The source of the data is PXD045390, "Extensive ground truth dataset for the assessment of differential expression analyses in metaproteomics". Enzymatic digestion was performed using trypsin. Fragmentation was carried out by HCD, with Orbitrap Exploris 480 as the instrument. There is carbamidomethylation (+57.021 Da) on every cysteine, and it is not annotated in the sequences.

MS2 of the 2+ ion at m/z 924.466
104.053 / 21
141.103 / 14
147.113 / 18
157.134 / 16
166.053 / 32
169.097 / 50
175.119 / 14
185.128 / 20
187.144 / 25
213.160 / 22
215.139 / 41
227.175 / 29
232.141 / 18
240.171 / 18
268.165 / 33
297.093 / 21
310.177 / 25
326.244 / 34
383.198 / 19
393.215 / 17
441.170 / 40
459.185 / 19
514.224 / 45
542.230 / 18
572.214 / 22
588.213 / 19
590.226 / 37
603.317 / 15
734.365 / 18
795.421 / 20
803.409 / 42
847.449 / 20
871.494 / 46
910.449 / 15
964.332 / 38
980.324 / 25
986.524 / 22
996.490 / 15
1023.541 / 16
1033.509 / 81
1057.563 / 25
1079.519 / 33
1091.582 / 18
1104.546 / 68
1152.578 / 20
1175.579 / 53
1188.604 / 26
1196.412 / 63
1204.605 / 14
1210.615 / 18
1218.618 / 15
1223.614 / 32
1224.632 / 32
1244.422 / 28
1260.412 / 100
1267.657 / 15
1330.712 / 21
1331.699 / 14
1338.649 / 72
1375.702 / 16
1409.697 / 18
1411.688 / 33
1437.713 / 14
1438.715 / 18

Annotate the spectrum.
M immonium 104.053 | y(1) 175.119 | a(2) 187.144 | b(2) 215.139 | y(2) 232.141 | y(6) 603.317 | y(7) 734.365 | y(8) 847.449 | y(10) 1033.509 | y(11) 1104.546 | y(12) 1175.579 | y(14) 1375.702

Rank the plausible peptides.
TIEESLAAGELMAQATGR (prob. 99%)

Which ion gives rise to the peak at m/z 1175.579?
The peak at m/z 1175.579 is y(12): the last 12 residues (AAGELMAQATGR), charge 1+.